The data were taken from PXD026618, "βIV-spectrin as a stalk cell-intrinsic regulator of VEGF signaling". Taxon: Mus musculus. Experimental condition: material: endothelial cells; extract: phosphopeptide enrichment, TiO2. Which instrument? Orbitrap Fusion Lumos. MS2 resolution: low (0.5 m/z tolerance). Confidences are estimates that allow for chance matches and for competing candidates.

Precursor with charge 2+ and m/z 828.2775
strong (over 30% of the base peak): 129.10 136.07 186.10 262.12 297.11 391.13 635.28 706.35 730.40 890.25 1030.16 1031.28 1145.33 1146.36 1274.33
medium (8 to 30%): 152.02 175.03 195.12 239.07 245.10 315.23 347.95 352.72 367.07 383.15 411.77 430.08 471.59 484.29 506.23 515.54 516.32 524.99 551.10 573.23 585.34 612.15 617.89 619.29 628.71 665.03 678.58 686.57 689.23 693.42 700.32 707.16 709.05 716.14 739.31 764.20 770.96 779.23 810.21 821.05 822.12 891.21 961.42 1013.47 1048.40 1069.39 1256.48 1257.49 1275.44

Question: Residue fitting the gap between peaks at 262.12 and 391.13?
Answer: Taking the difference yields 129.01, in agreement with glutamate (E), residue mass 129.04.

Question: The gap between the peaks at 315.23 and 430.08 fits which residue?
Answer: For a gap of 114.85, the match is aspartate (D), with residue mass 115.03.

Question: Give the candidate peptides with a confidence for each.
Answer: GKEDS(+79.97)AS(+79.97)DAEDESR, probability 99%

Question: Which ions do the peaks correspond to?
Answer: 175.03 = y1 | 262.12 = y2 | 391.13 = y3 | 506.23 = y4 | 635.28 = y5 | 706.35 = y6 | 186.10 = b2 | 315.23 = b3 | 430.08 = b4 | 245.10 = y2-NH3 | 689.23 = y6-NH3 | 890.25 = y8-H3PO4 | 961.42 = y9-H3PO4 | 297.11 = b3-H2O | 779.23 = precursor-H3PO4^2 | 707.16 = y6 isotope | 891.21 = y8-H3PO4 isotope